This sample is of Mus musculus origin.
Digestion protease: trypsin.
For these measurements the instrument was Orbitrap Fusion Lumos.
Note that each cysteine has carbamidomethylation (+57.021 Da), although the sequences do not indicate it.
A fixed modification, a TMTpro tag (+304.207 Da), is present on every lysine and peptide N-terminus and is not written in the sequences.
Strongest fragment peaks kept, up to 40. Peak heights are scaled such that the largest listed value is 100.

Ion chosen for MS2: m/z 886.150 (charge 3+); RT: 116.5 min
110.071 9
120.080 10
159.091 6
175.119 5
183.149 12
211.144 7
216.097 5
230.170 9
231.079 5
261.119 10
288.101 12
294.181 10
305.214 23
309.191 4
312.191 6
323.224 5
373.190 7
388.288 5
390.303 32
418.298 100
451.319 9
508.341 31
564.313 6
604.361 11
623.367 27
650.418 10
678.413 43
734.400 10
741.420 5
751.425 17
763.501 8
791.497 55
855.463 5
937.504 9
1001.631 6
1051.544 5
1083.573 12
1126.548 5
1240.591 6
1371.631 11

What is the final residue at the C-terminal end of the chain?
Lysine (K).

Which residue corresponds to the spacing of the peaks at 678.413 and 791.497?
The difference is 113.084, which corresponds to leucine or isoleucine (L/I), residue mass 113.084.

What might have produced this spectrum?
IPYLPITNFNQNWQDGK - 0.99

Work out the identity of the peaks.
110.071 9 none
120.080 10 immonium F
159.091 6 immonium W
175.119 5 none
183.149 12 LP-CO internal
211.144 7 LP internal
216.097 5 TN internal
230.170 9 none
231.079 5 none
261.119 10 none
288.101 12 none
294.181 10 none
305.214 23 intact tag
309.191 4 none
312.191 6 y_3 2+
323.224 5 none
373.190 7 none
388.288 5 none
390.303 32 a_1
418.298 100 b_1
451.319 9 y_1
508.341 31 y_2
564.313 6 none
604.361 11 none
623.367 27 y_3
650.418 10 a_3
678.413 43 b_3
734.400 10 y_4-NH3
741.420 5 none
751.425 17 y_4
763.501 8 a_4
791.497 55 b_4
855.463 5 none
937.504 9 y_5
1001.631 6 b_6
1051.544 5 y_6
1083.573 12 none
1126.548 5 none
1240.591 6 none
1371.631 11 none

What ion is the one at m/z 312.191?
Ion y_3 2+ is the peak at m/z 312.191: the last 3 residues (DGK), charge 2+.

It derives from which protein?
Filamin-B (Flnb, Q80X90), residues 153 to 169.

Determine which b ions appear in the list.
b1, b3, b4 and b6.

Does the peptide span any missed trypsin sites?
No, none.